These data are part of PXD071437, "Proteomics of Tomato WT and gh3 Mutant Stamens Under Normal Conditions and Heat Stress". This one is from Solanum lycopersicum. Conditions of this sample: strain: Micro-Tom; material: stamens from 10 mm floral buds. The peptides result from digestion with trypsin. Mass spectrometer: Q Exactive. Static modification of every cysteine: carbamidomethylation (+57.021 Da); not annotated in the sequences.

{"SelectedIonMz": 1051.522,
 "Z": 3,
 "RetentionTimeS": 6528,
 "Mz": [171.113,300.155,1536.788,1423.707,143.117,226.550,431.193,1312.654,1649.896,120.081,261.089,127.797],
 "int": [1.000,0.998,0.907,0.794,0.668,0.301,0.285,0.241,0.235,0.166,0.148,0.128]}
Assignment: AVEMVDENTICVAAILGSTLNGEFEDVKK (0.60)
Assigned peaks:
mz,ion
171.113,b(2)
300.155,b(3)
1536.788,y(14)
1423.707,y(13)
143.117,a(2)
431.193,b(4)
120.081,imm(F)
261.089,internal-EM